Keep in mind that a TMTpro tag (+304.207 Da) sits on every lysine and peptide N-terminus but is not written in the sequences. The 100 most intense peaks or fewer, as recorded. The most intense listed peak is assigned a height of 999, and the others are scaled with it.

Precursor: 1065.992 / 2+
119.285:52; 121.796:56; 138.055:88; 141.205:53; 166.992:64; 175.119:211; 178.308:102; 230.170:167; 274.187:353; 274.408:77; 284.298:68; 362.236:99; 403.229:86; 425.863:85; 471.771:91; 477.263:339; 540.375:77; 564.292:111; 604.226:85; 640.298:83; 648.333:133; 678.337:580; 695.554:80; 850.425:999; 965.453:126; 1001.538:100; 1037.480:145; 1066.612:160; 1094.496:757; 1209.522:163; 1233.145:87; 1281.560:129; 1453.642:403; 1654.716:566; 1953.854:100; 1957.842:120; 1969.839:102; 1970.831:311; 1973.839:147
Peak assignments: y1 (175.119) | y2 (274.187) | y3 (403.229) | y6 (648.333) | y8 (850.425) | y9 (965.453) | y10 (1094.496) | y11 (1209.522) | y13 (1453.642) | y15 (1654.716) | b1 (362.236) | b2 (477.263) | b3 (564.292) | b4 (678.337) | b7 (1037.480) | b9 (1281.560) | PFDED internal (604.226)
Best match: GDSNPFDEDTTSGTEVR, 99%
Modifications: only the fixed ones | Theoretical neutral mass: 2129.9674 Da | Explained intensity: 70% | Bond coverage: 12 of 16 | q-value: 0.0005 | Source protein: Protein kinase C and casein kinase substrate in neurons protein 2 (Pacsin2, Q9WVE8) | Taxon: Mus musculus

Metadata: The analysed material came from Mus musculus. The sample: strain: C57BL/6J; genotype: wild type; mixed in run: ages 6, 15, 24 and 30 months. Proteolysis: trypsin. Data were collected on Orbitrap Fusion Lumos.